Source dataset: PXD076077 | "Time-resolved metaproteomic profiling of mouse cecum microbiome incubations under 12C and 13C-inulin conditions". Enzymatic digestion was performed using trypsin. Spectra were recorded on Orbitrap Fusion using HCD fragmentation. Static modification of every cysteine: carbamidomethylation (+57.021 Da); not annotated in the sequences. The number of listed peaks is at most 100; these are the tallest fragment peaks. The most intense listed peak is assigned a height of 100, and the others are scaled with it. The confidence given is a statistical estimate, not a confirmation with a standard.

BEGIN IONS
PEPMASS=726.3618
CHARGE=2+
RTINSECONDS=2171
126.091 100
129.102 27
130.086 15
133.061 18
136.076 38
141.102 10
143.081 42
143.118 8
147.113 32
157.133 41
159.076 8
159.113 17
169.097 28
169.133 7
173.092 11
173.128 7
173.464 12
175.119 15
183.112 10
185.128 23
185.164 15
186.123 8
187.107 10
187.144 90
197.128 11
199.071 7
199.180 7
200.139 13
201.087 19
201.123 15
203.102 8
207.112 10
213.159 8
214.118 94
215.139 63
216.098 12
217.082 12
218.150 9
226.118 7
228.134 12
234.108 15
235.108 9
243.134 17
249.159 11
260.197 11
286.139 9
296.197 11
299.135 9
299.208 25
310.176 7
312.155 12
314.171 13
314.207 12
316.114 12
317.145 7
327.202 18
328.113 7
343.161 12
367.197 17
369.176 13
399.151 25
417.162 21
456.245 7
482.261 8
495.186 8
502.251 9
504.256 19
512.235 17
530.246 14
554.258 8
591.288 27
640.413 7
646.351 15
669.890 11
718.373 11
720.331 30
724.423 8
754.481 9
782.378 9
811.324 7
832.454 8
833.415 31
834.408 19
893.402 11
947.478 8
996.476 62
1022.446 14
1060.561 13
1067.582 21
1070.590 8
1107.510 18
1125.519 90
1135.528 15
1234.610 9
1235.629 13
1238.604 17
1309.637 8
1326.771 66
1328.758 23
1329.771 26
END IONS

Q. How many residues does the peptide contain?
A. It has 13 residues.

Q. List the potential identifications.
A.
1) AAAIEYLESHGYK (prob. 99%)

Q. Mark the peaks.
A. 214.118 -> b3; 1125.519 -> y9; 996.476 -> y8; 143.081 -> b2; 136.076 -> Imm-Y; 147.113 -> y1; 833.415 -> y7; 720.331 -> y6; 129.102 -> y1-18; 591.288 -> y5; 299.208 -> a4; 504.256 -> y4; 327.202 -> b4; 1107.510 -> y9-18; 1238.604 -> y10; 367.197 -> y3; 130.086 -> y1-17; 314.171 -> internal-AIE; 1309.637 -> y11; 554.258 -> y9-18^2; 186.123 -> a3; 456.245 -> b5; 310.176 -> y2

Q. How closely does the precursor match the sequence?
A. The calculated m/z comes out at 726.3619, for an error of -0.1 ppm.

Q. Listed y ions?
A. y1, y2, y3, y4, y5, y6, y7, y8, y9, y10 and y11.

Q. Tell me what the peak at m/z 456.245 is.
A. The annotation at m/z 456.245 is b5, which stands for the first 5 residues (AAAIE), charge 1+.